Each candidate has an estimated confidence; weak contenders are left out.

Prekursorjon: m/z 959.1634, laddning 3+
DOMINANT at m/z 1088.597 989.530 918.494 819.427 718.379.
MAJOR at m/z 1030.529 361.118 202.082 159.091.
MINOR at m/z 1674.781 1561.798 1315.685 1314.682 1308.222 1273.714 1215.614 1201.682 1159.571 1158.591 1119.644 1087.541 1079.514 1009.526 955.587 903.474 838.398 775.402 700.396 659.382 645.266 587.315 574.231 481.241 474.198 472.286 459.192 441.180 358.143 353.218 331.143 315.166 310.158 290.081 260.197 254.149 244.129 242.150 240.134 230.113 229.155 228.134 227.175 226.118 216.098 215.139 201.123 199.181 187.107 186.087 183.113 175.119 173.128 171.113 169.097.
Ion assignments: 1088.597 y10, 989.530 y9, 718.379 y6, 819.427 y7, 918.494 y8, 361.118 int(C[+57.0215]EA), 1030.529 b10, 202.082 b2, 1201.682 y11, 173.128 int(VT-CO), 1158.591 b12, 1315.685 b14 isotope, 587.315 b6, 228.134 int(GLG), 358.143 int(PME), 290.081 int(C[+57.0215]E), 1314.682 b14, 183.113 int(VT-H2O), 227.175 int(LL), 1215.614 b13, 459.192 int(TPME), 199.181 int(LL-CO), 201.123 int(VT), 186.087 int(GAG), 1561.798 y14, 242.150 int(LGA), 700.396 b7, 171.113 int(GL), 1087.541 b11, 215.139 int(TI), 1674.781 b17, 260.197 y2, 331.143 int(LC[+57.0215]G), 474.198 int(C[+57.0215]EAI)
Sequence: SNSGKLLC[+57.0215]GLGAGVC[+57.0215]EAIVAVTPMETIK
Conf.: high
Modified residues: carbamidomethylation on C8 and carbamidomethylation on C15; Molecular formula: C122H211N33O40S3; Share of listed intensity explained: 71%; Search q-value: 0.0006; Organism: Drosophila melanogaster; Observed mass: 2874.468 Da; Order not fixed by the main ion series: S1-N2, S3-L6, C8-L10, C15-A17, P23-T26, I27-K28

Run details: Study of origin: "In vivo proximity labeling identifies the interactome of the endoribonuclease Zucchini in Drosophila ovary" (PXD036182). Derived from Drosophila melanogaster. Proteins were subjected to digestion with trypsin. The instrument was Orbitrap Eclipse, and the fragmentation method was HCD.